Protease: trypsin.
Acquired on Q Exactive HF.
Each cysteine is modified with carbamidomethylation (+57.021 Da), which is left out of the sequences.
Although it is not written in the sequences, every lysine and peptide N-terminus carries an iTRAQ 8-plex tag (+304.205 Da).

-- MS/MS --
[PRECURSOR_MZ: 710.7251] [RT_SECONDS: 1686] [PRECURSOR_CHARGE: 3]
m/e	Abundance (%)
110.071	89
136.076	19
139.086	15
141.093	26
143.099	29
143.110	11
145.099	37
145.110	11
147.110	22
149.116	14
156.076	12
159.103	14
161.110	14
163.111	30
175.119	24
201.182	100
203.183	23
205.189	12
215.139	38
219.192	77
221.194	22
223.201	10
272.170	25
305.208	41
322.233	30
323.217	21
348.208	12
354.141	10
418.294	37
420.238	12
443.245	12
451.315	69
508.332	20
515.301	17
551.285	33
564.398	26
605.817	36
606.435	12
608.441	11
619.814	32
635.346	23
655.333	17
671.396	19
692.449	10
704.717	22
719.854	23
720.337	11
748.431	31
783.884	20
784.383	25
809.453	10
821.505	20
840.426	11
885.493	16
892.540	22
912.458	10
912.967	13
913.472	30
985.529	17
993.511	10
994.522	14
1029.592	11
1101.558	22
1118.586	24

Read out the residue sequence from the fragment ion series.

Charge 3+ and m/z 710.7251 put the neutral mass of the precursor at 2129.153 Da.

y series, read from the C-terminus, beginning at water plus a proton (19.018):
y1 451.315: +432.297 = K(+304.21)
y2 564.398: +113.083 = L/I
y3 692.449: +128.051 = Q
y4 821.505: +129.056 = E
y5 892.540: +71.035 = A
y6 1029.592: +137.052 = H
Last y ion to MH+: 1100.57 = a gap of unknown composition

b ions read from the N-terminal end; the starting point is a proton (1.007):
b1 418.294: +417.287 = L/I with the terminal +304.21
b3 635.346: +217.052 = a gap that fits C(+57.02) + G (order open)
b4 748.431: +113.085 = L/I
b5 885.493: +137.062 = H
b7 1101.558: +216.065 = a gap that fits D + T, or E + S (order open)

Result: L(217.052 Da)LH(216.065 Da)HAEQLK, incomplete where a mass is shown. L = Leu or Ile.

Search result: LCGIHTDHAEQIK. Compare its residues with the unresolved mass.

217.052 = C[+57.0215]G (calculated 217.052)
216.065 = TD (calculated 216.075)
Total: 2129.151 Da calculated, 2129.153 Da from the precursor.

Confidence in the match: 99%
Marked peaks: 110.071 -> imm H, 451.315 -> y1+, 418.294 -> b1+, 551.285 -> b7++, 619.814 -> b8++, 748.431 -> b4+, 564.398 -> y2+, 784.383 -> b11++ isotope, 719.854 -> b10++, 635.346 -> b3+, 892.540 -> y5+, 1101.558 -> b7+, 704.717 -> prec-H2O+++, 783.884 -> b11++, 821.505 -> y4+, 655.333 -> b9++, 515.301 -> y6++, 885.493 -> b5+, 443.245 -> b5++, 1029.592 -> y6+, 840.426 -> b12++, 692.449 -> y3+, 354.141 -> internal HTD